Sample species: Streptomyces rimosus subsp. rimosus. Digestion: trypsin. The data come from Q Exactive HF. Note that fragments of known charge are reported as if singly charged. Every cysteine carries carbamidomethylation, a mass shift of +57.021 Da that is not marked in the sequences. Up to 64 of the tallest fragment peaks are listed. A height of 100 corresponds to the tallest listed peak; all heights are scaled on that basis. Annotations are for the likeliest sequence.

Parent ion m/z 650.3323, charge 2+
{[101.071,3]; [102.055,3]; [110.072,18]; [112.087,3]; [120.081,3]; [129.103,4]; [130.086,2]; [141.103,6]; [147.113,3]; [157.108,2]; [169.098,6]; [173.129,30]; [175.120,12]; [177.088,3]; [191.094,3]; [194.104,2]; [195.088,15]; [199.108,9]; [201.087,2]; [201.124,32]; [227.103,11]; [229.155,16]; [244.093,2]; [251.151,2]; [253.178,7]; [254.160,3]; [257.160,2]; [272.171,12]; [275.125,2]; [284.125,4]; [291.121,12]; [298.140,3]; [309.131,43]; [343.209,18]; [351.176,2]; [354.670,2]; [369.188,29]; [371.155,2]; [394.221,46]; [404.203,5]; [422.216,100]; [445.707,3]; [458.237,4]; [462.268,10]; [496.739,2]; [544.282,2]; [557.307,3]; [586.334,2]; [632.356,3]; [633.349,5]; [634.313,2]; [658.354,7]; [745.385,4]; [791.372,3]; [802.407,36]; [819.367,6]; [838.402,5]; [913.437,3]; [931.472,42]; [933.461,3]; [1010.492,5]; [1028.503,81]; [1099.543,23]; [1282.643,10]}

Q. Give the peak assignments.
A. immonium E = 102.055, immonium R-17 = 112.087, y1-18 = 157.108, a2 = 173.129, y1 = 175.120, b2 = 201.124, y2-18 = 254.160, y2 = 272.171, internal-PEG = 284.125, internal-APE = 298.140, y3 = 343.209, internal-PEGS = 371.155, y4 = 458.237, y5 = 557.307, y6 = 658.354, y7 = 745.385, y8 = 802.407, y9-18 = 913.437, b11-18 = 1010.492, b11 = 1028.503, y11 = 1099.543

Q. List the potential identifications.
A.
1. TVAPEGSTVDAPR | near certain, 99%